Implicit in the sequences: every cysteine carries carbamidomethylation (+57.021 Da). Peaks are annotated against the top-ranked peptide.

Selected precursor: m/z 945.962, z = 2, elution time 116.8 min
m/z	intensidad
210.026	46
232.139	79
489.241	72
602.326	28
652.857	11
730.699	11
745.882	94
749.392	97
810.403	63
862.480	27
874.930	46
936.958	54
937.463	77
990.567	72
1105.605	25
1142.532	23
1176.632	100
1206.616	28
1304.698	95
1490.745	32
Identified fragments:
y2: 232.139
y4: 489.241
y5: 602.326
y6: 749.392
y7: 862.480
y8: 990.567
y9: 1105.605
y10: 1176.632
y12: 1304.698
y12²⁺: 652.857
y14: 1490.745
y14²⁺: 745.882
y15²⁺: 810.403
y16²⁺: 874.930
b12: 1142.532
parent-H2O²⁺: 936.958
parent-NH3²⁺: 937.463
Leading candidate: AAEEGEGAADKLFIQEGR 0.99
Modified residues: none; Formula: C80H127N23O30; Intensity explained: 92%; Cleavages seen: 12 of 17; Source protein: Beta-ketodecanoyl-(Acyl-carrier-protein) synthase (PP_4545, Q88EC1); Measured neutral mass: 1889.909 Da; Order not shown by the fragments: G5-E6, G7-A8, Q15-E16, G17-R18

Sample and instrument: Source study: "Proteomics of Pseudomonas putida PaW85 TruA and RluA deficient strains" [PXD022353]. This sample is of Pseudomonas putida KT2440 origin. Sample details: strain: PaW85 (KT2440 isogenic); material: whole cells; genotype: wild type; medium: M9 glucose + casamino acids; time: mid-log phase. Cleavage enzyme: trypsin. The mass spectrometer used for acquisition was LTQ Orbitrap XL.